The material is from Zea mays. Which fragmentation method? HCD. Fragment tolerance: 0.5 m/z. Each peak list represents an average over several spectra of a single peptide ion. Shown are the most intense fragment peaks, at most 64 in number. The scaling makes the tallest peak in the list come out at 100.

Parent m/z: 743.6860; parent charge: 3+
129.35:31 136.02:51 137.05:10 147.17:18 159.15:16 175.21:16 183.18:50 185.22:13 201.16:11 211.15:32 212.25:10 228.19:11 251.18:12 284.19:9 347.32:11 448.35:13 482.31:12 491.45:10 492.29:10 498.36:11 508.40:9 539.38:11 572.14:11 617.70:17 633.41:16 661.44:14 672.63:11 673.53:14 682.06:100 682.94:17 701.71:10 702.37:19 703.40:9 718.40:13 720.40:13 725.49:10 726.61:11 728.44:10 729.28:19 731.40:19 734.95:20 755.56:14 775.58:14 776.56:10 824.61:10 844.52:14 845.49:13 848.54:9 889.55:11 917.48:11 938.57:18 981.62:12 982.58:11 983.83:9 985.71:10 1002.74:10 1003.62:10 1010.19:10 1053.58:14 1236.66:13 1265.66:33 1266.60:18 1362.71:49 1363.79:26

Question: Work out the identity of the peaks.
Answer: y1 at 147.17; y4 at 448.35; y6 at 661.44; y7 at 824.61; y8 at 938.57; y9 at 1053.58; y11 at 1265.66; y11++ at 633.41; y12 at 1362.71; y12++ at 682.06; y13++ at 755.56; y18++ at 1010.19; b2 at 211.15; b7 at 720.40; b6-H2O at 539.38; b7-H2O at 702.37; a2 at 183.18; Y immonium at 136.02; y11 isotope at 1266.60; y12 isotope at 1363.79

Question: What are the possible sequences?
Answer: PLMGGTYFPPDDNYGRPGFK (secure, 99%)

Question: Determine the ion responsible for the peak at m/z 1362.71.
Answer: At m/z 1362.71 the ion is y12, which denotes the last 12 residues (PPDDNYGRPGFK), charge 1+.